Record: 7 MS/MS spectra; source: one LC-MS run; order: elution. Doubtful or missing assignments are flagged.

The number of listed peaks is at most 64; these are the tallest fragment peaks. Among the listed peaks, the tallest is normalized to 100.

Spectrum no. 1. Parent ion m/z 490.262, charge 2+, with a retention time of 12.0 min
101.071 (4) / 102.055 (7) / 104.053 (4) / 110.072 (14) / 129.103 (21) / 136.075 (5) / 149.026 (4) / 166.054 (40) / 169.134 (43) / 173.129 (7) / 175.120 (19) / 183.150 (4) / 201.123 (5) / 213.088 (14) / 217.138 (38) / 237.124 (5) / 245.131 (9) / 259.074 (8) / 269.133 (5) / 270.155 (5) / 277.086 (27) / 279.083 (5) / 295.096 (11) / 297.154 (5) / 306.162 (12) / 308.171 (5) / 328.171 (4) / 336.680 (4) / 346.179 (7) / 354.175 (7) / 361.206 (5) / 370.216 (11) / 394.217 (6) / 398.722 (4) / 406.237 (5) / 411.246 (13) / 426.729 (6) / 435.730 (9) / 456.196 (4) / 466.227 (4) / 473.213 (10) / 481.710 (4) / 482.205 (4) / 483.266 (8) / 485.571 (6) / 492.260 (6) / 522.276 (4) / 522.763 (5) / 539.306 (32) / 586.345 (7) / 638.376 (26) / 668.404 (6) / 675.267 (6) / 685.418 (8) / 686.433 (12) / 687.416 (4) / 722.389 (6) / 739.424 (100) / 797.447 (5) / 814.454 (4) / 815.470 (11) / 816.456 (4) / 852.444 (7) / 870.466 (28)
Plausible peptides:
1) KTVVTGVEM(ox) (35%)
Fragment matches:
101.071 (4) unassigned / 102.055 (7) immonium E / 104.053 (4) immonium M / 110.072 (14) unassigned / 129.103 (21) unassigned / 136.075 (5) unassigned / 149.026 (4) unassigned / 166.054 (40) y1 / 169.134 (43) unassigned / 173.129 (7) unassigned / 175.120 (19) unassigned / 183.150 (4) unassigned / 201.123 (5) unassigned / 213.088 (14) unassigned / 217.138 (38) unassigned / 237.124 (5) unassigned / 245.131 (9) unassigned / 259.074 (8) unassigned / 269.133 (5) unassigned / 270.155 (5) unassigned / 277.086 (27) y2-H2O / 279.083 (5) unassigned / 295.096 (11) y2 / 297.154 (5) unassigned / 306.162 (12) unassigned / 308.171 (5) unassigned / 328.171 (4) unassigned / 336.680 (4) unassigned / 346.179 (7) unassigned / 354.175 (7) unassigned / 361.206 (5) unassigned / 370.216 (11) unassigned / 394.217 (6) unassigned / 398.722 (4) b8-H2O++ / 406.237 (5) unassigned / 411.246 (13) unassigned / 426.729 (6) unassigned / 435.730 (9) unassigned / 456.196 (4) unassigned / 466.227 (4) unassigned / 473.213 (10) unassigned / 481.710 (4) unassigned / 482.205 (4) unassigned / 483.266 (8) unassigned / 485.571 (6) unassigned / 492.260 (6) unassigned / 522.276 (4) unassigned / 522.763 (5) unassigned / 539.306 (32) unassigned / 586.345 (7) b6 / 638.376 (26) unassigned / 668.404 (6) b7-NH3 / 675.267 (6) unassigned / 685.418 (8) b7 / 686.433 (12) unassigned / 687.416 (4) unassigned / 722.389 (6) unassigned / 739.424 (100) unassigned / 797.447 (5) b8-NH3 / 814.454 (4) b8 / 815.470 (11) unassigned / 816.456 (4) unassigned / 852.444 (7) unassigned / 870.466 (28) unassigned

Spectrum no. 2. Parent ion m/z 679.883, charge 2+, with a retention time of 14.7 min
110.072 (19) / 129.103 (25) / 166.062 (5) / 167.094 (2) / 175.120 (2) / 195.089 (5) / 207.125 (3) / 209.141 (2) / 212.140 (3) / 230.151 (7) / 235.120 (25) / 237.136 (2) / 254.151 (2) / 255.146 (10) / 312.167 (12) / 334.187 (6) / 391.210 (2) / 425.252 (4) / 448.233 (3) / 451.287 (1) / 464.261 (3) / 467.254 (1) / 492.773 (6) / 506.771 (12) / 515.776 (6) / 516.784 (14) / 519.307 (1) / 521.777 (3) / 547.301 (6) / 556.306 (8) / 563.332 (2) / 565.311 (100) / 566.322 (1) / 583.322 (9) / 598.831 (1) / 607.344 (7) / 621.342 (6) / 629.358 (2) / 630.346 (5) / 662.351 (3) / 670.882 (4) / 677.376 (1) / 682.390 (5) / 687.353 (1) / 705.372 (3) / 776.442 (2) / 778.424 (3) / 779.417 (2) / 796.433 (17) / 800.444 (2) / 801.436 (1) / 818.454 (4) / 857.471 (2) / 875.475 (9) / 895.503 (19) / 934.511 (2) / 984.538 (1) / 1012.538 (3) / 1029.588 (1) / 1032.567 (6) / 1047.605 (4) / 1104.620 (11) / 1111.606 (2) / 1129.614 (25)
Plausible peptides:
1) TKPHVNVGTIGHV (99%)
Bonds covered: 11 of 12; Residues whose order the peaks leave open: G8-T9
Fragment matches:
110.072 (19) immonium H / 129.103 (25) unassigned / 166.062 (5) unassigned / 167.094 (2) GH-CO internal / 175.120 (2) unassigned / 195.089 (5) GH internal / 207.125 (3) PH-CO internal / 209.141 (2) unassigned / 212.140 (3) b2-H2O / 230.151 (7) b2 / 235.120 (25) PH internal / 237.136 (2) y2-H2O / 254.151 (2) unassigned / 255.146 (10) y2 / 312.167 (12) y3 / 334.187 (6) PHV internal / 391.210 (2) unassigned / 425.252 (4) y4 / 448.233 (3) PHVN internal / 451.287 (1) unassigned / 464.261 (3) b4 / 467.254 (1) unassigned / 492.773 (6) unassigned / 506.771 (12) unassigned / 515.776 (6) unassigned / 516.784 (14) y10++ / 519.307 (1) unassigned / 521.777 (3) unassigned / 547.301 (6) PHVNV internal / 556.306 (8) y11-H2O++ / 563.332 (2) b5 / 565.311 (100) y11++ / 566.322 (1) unassigned / 583.322 (9) y6 / 598.831 (1) unassigned / 607.344 (7) unassigned / 621.342 (6) b12++ / 629.358 (2) y12++ / 630.346 (5) unassigned / 662.351 (3) unassigned / 670.882 (4) precursor-H2O++ / 677.376 (1) b6 / 682.390 (5) y7 / 687.353 (1) unassigned / 705.372 (3) unassigned / 776.442 (2) b7 / 778.424 (3) y8-H2O / 779.417 (2) unassigned / 796.433 (17) y8 / 800.444 (2) unassigned / 801.436 (1) unassigned / 818.454 (4) unassigned / 857.471 (2) unassigned / 875.475 (9) unassigned / 895.503 (19) y9 / 934.511 (2) b9 / 984.538 (1) unassigned / 1012.538 (3) unassigned / 1029.588 (1) b10-H2O / 1032.567 (6) y10 / 1047.605 (4) b10 / 1104.620 (11) b11 / 1111.606 (2) y11-H2O / 1129.614 (25) y11

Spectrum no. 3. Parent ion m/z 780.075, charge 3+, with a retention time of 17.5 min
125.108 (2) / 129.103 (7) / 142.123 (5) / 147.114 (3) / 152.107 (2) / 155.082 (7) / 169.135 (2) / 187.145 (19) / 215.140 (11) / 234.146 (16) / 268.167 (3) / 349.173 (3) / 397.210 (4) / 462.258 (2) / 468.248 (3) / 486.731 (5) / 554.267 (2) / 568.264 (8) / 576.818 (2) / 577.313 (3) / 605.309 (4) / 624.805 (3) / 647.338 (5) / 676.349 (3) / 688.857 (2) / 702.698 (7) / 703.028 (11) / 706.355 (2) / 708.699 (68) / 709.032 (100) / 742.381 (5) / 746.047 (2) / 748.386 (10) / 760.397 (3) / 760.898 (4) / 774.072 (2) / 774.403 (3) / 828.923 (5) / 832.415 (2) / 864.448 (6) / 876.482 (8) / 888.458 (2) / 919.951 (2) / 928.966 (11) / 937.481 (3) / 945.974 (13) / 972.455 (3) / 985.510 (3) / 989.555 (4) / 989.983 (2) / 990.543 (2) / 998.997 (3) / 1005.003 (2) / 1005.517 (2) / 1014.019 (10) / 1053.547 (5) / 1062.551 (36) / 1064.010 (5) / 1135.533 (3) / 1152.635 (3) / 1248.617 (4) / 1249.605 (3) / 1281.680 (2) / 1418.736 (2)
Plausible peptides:
1) LTPGVE(me)AHTHEYIKTGQIDSK (60%)
Fragment matches:
125.108 (2) unassigned / 129.103 (7) y1-H2O / 142.123 (5) unassigned / 147.114 (3) y1 / 152.107 (2) unassigned / 155.082 (7) unassigned / 169.135 (2) unassigned / 187.145 (19) a2 / 215.140 (11) b2 / 234.146 (16) y2 / 268.167 (3) unassigned / 349.173 (3) y3 / 397.210 (4) PGVE(me) internal / 462.258 (2) y4 / 468.248 (3) PGVE(me)A internal / 486.731 (5) unassigned / 554.267 (2) unassigned / 568.264 (8) unassigned / 576.818 (2) y10++ / 577.313 (3) unassigned / 605.309 (4) PGVE(me)AH internal / 624.805 (3) unassigned / 647.338 (5) y6 / 676.349 (3) y18+++ / 688.857 (2) unassigned / 702.698 (7) unassigned / 703.028 (11) unassigned / 706.355 (2) unassigned / 708.699 (68) y19+++ / 709.032 (100) y19+++ 13C / 742.381 (5) y20+++ / 746.047 (2) unassigned / 748.386 (10) y7 / 760.397 (3) y13++ / 760.898 (4) y13++ 13C / 774.072 (2) precursor-H2O+++ / 774.403 (3) precursor-NH3+++ / 828.923 (5) y14++ / 832.415 (2) unassigned / 864.448 (6) y15++ / 876.482 (8) y8 / 888.458 (2) unassigned / 919.951 (2) unassigned / 928.966 (11) unassigned / 937.481 (3) unassigned / 945.974 (13) unassigned / 972.455 (3) unassigned / 985.510 (3) y17++ / 989.555 (4) unassigned / 989.983 (2) unassigned / 990.543 (2) unassigned / 998.997 (3) unassigned / 1005.003 (2) y18-H2O++ / 1005.517 (2) y18-NH3++ / 1014.019 (10) y18++ / 1053.547 (5) y19-H2O++ / 1062.551 (36) y19++ / 1064.010 (5) unassigned / 1135.533 (3) unassigned / 1152.635 (3) y10 / 1248.617 (4) unassigned / 1249.605 (3) unassigned / 1281.680 (2) y11 / 1418.736 (2) y12

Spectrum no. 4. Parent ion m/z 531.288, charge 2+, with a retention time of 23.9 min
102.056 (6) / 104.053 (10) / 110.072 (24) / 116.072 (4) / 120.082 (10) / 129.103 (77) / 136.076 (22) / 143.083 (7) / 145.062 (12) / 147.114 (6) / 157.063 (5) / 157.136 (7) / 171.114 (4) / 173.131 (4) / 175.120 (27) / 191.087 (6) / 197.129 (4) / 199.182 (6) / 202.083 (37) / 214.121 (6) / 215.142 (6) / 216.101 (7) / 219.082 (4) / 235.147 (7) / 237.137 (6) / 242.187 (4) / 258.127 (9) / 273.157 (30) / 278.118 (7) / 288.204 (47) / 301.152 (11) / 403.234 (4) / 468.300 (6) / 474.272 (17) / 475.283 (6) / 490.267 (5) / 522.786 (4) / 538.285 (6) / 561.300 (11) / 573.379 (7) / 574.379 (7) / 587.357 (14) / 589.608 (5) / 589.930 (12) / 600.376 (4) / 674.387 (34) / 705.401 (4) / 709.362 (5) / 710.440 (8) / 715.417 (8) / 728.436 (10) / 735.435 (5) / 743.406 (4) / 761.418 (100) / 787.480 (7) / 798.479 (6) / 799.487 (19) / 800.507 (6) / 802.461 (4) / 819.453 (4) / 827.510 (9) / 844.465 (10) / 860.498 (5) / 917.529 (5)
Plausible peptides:
1) SGGVSSLADLR (99%)
Bonds covered: 9 of 10; Residues whose order the peaks leave open: S1-G2
Fragment matches:
102.056 (6) unassigned / 104.053 (10) unassigned / 110.072 (24) unassigned / 116.072 (4) unassigned / 120.082 (10) unassigned / 129.103 (77) unassigned / 136.076 (22) unassigned / 143.083 (7) unassigned / 145.062 (12) b2 / 147.114 (6) unassigned / 157.063 (5) unassigned / 157.136 (7) unassigned / 171.114 (4) unassigned / 173.131 (4) unassigned / 175.120 (27) y1 / 191.087 (6) unassigned / 197.129 (4) unassigned / 199.182 (6) unassigned / 202.083 (37) b3 / 214.121 (6) GGV internal / 215.142 (6) unassigned / 216.101 (7) unassigned / 219.082 (4) unassigned / 235.147 (7) unassigned / 237.137 (6) unassigned / 242.187 (4) unassigned / 258.127 (9) unassigned / 273.157 (30) a4 / 278.118 (7) unassigned / 288.204 (47) y2 / 301.152 (11) b4 / 403.234 (4) y3 / 468.300 (6) unassigned / 474.272 (17) y4 / 475.283 (6) unassigned / 490.267 (5) unassigned / 522.786 (4) unassigned / 538.285 (6) unassigned / 561.300 (11) unassigned / 573.379 (7) unassigned / 574.379 (7) unassigned / 587.357 (14) y5 / 589.608 (5) unassigned / 589.930 (12) unassigned / 600.376 (4) unassigned / 674.387 (34) y6 / 705.401 (4) unassigned / 709.362 (5) unassigned / 710.440 (8) unassigned / 715.417 (8) unassigned / 728.436 (10) unassigned / 735.435 (5) unassigned / 743.406 (4) y7-H2O / 761.418 (100) y7 / 787.480 (7) unassigned / 798.479 (6) unassigned / 799.487 (19) unassigned / 800.507 (6) unassigned / 802.461 (4) unassigned / 819.453 (4) unassigned / 827.510 (9) unassigned / 844.465 (10) unassigned / 860.498 (5) y8 / 917.529 (5) unassigned

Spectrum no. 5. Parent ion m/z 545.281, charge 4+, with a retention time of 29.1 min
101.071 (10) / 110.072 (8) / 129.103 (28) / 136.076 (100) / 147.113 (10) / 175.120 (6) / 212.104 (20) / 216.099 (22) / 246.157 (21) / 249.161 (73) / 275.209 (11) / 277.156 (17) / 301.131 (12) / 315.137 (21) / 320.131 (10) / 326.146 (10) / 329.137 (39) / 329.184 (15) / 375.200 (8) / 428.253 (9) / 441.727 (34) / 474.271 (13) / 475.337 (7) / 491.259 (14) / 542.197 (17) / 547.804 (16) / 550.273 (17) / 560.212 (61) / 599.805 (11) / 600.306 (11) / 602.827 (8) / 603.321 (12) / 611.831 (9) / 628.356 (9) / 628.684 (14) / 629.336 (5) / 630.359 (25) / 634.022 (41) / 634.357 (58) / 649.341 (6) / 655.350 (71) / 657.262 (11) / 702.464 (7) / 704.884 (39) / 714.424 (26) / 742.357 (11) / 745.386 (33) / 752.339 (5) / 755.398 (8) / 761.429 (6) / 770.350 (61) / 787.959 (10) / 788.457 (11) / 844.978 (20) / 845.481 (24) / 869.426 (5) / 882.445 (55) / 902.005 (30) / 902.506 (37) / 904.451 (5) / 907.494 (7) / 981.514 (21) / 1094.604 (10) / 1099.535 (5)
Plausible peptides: unknown

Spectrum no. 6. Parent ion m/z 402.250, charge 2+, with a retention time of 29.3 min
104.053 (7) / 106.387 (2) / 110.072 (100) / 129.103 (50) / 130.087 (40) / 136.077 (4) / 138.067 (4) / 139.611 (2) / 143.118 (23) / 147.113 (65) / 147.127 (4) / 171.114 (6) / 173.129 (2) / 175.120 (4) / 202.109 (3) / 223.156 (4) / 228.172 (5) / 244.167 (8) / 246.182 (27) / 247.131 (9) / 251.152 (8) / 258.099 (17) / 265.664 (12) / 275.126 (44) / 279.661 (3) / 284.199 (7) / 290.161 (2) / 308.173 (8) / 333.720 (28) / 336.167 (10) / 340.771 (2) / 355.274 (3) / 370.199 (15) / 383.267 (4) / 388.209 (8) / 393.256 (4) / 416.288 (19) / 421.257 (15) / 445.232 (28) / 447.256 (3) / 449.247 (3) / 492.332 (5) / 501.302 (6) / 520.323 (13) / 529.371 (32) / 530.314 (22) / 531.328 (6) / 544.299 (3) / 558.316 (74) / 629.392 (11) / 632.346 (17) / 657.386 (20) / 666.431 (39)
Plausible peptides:
1) HHIGIVK (99%)
Bonds covered: 6 of 6; Residues whose order the peaks leave open: none
Fragment matches:
104.053 (7) unassigned / 106.387 (2) unassigned / 110.072 (100) immonium H / 129.103 (50) y1-H2O / 130.087 (40) y1-NH3 / 136.077 (4) unassigned / 138.067 (4) unassigned / 139.611 (2) unassigned / 143.118 (23) IG-CO internal / 147.113 (65) y1 / 147.127 (4) unassigned / 171.114 (6) IG internal / 173.129 (2) unassigned / 175.120 (4) unassigned / 202.109 (3) unassigned / 223.156 (4) HI-CO internal / 228.172 (5) y2-H2O / 244.167 (8) unassigned / 246.182 (27) y2 / 247.131 (9) a2 / 251.152 (8) HI internal / 258.099 (17) unassigned / 265.664 (12) unassigned / 275.126 (44) b2 / 279.661 (3) b5++ / 284.199 (7) IGI internal / 290.161 (2) unassigned / 308.173 (8) HIG internal / 333.720 (28) y6++ / 336.167 (10) unassigned / 340.771 (2) unassigned / 355.274 (3) unassigned / 370.199 (15) b3-H2O / 383.267 (4) IGIV internal / 388.209 (8) b3 / 393.256 (4) unassigned / 416.288 (19) y4 / 421.257 (15) HIGI internal / 445.232 (28) b4 / 447.256 (3) unassigned / 449.247 (3) unassigned / 492.332 (5) unassigned / 501.302 (6) unassigned / 520.323 (13) unassigned / 529.371 (32) y5 / 530.314 (22) unassigned / 531.328 (6) unassigned / 544.299 (3) unassigned / 558.316 (74) b5 / 629.392 (11) a6 / 632.346 (17) unassigned / 657.386 (20) b6 / 666.431 (39) y6

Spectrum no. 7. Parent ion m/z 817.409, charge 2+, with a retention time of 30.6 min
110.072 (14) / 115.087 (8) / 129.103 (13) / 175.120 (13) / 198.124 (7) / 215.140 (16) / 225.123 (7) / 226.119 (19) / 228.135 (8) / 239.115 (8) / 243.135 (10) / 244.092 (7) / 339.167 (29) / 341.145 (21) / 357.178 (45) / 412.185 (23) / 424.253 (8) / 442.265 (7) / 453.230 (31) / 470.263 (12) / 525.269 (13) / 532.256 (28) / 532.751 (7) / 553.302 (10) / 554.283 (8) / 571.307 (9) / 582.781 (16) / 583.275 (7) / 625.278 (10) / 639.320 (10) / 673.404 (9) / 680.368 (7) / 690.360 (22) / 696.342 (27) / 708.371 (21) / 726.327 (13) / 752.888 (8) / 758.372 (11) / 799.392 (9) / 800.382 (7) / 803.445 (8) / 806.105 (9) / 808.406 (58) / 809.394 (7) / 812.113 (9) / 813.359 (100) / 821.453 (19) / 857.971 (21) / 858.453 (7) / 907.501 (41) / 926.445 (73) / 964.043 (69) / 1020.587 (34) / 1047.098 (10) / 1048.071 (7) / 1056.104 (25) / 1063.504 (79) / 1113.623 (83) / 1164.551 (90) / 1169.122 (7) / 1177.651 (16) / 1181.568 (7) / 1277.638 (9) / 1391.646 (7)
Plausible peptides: not identified

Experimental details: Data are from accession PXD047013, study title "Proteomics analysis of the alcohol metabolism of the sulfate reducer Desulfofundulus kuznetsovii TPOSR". Sample source (organism): Desulfofundulus sp. TPOSR. Experimental condition: strain: TPOSR (DSM 110707); genome: GCF_011393055.1; material: cells; treatment: lactate (20 mM) as electron donor; time: mid-exponential phase. The protease used was trypsin. Tandem mass spectra were obtained on Orbitrap Exploris 480 by means of HCD fragmentation.